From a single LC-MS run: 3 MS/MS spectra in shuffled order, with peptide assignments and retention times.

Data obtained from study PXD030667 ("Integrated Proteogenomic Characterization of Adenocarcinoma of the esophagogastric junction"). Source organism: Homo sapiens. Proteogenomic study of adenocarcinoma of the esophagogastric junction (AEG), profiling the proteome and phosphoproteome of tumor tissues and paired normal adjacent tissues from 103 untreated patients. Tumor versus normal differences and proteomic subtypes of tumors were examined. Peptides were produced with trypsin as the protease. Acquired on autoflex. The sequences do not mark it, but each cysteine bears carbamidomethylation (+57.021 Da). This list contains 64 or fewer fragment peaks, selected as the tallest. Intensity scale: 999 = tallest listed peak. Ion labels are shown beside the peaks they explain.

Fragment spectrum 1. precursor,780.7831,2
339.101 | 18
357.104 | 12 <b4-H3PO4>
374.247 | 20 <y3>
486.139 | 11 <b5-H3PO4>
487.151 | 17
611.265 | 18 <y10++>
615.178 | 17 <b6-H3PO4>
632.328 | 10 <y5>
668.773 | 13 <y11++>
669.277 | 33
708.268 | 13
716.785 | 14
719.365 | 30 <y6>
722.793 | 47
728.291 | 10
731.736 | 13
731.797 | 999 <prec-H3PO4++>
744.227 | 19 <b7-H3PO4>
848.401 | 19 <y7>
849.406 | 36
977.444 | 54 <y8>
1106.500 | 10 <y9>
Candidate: GS(ph)DDEEESEEAKR (confidence 0.99)
Elution time: 8.8 minutes

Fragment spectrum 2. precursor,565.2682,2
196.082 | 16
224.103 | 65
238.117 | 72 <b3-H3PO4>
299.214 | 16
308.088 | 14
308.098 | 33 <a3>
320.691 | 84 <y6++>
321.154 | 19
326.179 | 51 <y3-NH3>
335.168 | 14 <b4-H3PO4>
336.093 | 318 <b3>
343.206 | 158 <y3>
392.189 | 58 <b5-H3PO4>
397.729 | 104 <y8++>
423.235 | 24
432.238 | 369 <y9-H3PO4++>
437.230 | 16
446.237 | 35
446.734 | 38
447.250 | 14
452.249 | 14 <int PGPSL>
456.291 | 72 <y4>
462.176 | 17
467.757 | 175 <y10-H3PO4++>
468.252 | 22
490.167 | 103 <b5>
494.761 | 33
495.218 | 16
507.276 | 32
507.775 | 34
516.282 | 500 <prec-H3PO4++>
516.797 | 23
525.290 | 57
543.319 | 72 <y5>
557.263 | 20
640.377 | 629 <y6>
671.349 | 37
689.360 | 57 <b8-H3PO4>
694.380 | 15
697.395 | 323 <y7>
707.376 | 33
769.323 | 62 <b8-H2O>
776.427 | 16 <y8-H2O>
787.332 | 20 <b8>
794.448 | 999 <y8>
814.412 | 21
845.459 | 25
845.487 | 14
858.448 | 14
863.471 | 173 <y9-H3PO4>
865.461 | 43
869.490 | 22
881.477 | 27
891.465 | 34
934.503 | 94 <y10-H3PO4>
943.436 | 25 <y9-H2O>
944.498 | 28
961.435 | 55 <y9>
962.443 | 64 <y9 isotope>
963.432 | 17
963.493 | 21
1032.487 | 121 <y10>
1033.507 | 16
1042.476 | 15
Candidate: PAS(ph)PGPSLPAR (confidence 0.99)
Elution time: 26.9 minutes

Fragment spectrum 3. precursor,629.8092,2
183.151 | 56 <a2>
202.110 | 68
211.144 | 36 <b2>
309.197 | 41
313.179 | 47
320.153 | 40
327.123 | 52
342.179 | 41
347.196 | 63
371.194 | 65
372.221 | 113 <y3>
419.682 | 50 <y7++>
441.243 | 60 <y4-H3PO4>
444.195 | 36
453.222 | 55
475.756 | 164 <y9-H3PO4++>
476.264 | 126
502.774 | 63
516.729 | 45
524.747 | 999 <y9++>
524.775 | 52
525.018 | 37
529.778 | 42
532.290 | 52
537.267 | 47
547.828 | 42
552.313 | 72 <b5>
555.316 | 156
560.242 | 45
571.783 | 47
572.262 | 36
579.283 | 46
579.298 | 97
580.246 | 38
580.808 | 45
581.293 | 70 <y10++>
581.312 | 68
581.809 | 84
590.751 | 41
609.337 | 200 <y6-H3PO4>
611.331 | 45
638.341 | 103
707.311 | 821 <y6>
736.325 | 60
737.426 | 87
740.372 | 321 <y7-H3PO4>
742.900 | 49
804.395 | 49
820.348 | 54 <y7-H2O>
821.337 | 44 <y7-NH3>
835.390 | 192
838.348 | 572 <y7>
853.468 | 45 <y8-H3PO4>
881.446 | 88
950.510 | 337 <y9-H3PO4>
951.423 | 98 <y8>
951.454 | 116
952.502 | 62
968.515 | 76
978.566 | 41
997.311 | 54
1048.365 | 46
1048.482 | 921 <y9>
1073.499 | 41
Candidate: PIPIMPAS(ph)PQK (confidence 0.99)
Elution time: 42.9 minutes